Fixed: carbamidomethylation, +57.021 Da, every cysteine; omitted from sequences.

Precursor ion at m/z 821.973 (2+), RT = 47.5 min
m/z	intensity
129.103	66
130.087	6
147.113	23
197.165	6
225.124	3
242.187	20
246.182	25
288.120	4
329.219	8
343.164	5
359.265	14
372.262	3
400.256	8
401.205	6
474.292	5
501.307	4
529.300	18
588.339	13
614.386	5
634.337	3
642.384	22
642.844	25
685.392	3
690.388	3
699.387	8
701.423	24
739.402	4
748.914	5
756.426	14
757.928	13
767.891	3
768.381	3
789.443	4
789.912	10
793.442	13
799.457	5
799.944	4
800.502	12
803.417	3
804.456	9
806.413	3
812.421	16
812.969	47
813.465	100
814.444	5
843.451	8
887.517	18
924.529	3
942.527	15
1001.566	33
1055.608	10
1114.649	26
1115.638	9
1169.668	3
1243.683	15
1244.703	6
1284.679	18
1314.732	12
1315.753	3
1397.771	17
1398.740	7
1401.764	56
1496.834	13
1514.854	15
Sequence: KISAELNSVLNDIVK (prob. 99%)
Chemical formula: C72H127N19O24 | Calculated mass: 1641.9301 Da | Share of listed intensity explained: 86% | Bond coverage: 14 of 14 | Order not shown by the fragments: none
Matched peaks:
147.113: y1
246.182: y2
359.265: y3
474.292: y4
588.339: y5
701.423: y6
887.517: y8
1001.566: y9
1114.649: y10
1243.683: y11
1314.732: y12
1401.764: y13
1514.854: y14
757.928: y14++
242.187: b2
329.219: b3
400.256: b4
529.300: b5
642.384: b6
756.426: b7
843.451: b8
942.527: b9
1055.608: b10
1169.668: b11
1284.679: b12
642.844: b12++
1397.771: b13
699.387: b13++
1496.834: b14
748.914: b14++
129.103: y1-H2O
130.087: y1-NH3
739.402: b7-NH3
924.529: b9-H2O
634.337: b12-NH3++
690.388: b13-H2O++
372.262: a4
501.307: a5
614.386: a6
812.969: parent-H2O++
813.465: parent-NH3++
288.120: internal SAE
343.164: internal LND
401.205: internal ISAE

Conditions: The sample: run type: standard. MS2 fragmentation method: HCD. Origin: chemical peptide synthesis.